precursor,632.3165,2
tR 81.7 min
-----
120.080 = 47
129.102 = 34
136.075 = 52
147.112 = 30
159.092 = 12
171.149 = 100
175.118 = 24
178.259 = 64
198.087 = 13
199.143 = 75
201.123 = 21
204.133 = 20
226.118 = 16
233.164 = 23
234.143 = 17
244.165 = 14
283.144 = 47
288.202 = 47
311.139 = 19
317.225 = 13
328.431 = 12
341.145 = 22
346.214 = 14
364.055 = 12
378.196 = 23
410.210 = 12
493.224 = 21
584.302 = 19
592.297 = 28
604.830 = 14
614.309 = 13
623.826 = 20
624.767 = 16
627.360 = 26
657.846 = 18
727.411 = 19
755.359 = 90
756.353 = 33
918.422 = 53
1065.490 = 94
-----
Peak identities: 171.149 is a2 | 1065.490 is y9 | 755.359 is y7 | 199.143 is b2 | 918.422 is y8 | 136.075 is Y immonium | 120.080 is F immonium | 283.144 is int FY-CO | 129.102 is y1-H2O | 147.112 is y1 | 592.297 is y6 | 378.196 is y4 | 493.224 is y5 | 311.139 is int FY | 234.143 is y2 | 346.214 is b3 | 410.210 is int VFY
Best match: VVFYYVDSGSK
Confidence: high, 99%
Calculated monoisotopic mass: 1262.6183 Da; Share of listed intensity explained: 61%; Bonds covered: 8 of 10; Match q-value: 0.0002; Observed mass: 1262.618 Da; Stretches of unproven order: S8-G9

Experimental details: Experimental condition: organism: Saccharomyces cerevisiae. The digest was prepared with trypsin. MS/MS fragmentation: HCD.